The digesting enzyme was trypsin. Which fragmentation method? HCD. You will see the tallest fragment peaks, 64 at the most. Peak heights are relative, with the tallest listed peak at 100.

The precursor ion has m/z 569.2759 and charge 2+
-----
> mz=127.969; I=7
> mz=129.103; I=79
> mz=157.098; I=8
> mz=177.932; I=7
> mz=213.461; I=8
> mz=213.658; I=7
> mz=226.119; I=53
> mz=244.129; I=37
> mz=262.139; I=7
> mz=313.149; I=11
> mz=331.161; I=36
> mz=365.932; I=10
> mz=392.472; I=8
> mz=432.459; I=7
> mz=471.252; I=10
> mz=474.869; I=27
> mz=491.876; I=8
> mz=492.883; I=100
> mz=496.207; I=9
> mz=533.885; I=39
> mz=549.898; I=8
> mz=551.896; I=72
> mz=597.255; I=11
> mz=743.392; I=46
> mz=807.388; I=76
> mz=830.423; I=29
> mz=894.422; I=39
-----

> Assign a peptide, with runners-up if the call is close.
DKSPLTSM[Oxidation]DK (prob. 0.99)

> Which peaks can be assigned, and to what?
y1-H2O 129.103 | y7 807.388 | b2-H2O 226.119 | y7-CH4SO 743.392 | y8 894.422 | b2 244.129 | b3 331.161 | y8-CH4SO 830.423 | b3-H2O 313.149 | y5 597.255 | y4 496.207 | y2 262.139

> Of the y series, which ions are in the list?
y2, y4, y5, y7 and y8.

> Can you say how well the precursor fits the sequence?
Calculated m/z: 569.2764; error: -1.0 ppm.